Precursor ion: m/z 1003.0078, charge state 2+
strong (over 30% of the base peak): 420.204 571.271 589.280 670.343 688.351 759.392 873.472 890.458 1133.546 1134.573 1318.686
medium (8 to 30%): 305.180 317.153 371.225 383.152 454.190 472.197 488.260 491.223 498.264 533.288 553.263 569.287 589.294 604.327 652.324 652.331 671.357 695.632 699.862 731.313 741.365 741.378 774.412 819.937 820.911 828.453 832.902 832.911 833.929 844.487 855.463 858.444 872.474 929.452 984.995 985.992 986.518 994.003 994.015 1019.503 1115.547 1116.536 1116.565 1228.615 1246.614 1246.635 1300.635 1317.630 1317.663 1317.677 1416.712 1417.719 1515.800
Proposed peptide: ATDTTVVAINEGQTALDGTK [0.99]
Error: -0.0 ppm
Bonds covered: 12 of 19
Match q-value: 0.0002
Order not fixed by the main ion series: A1-T5, G12-Q13, G18-K20
Peak labels:
305.180,y3
420.204,y4
472.197,b5-H2O
533.288,y5
571.271,b6-H2O
589.280,b6
604.327,y6
670.343,b7-H2O
688.351,b7
699.862,y14-H2O(2+)
741.378,b8-H2O
759.392,b8
872.474,b9
890.458,y9
986.518,b10
994.003,precursor-H2O(2+)
1019.503,y10
1115.547,b11
1116.536,y11-NH3
1133.546,y11
1228.615,y12-H2O
1246.635,y12
1300.635,b13
1317.663,y13
1416.712,y14
1417.719,y14 M+1
1515.800,y15

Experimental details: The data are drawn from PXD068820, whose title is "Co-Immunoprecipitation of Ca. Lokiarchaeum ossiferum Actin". Sample: Candidatus Lokiarchaeum ossiferum. Experimental condition: material: formaldehyde-crosslinked cell lysate; treatment: anti-Lokiactin antibody pull-down; extract: immunoprecipitation, on-bead digest. Digest: trypsin. Analysis was carried out on timsTOF HT.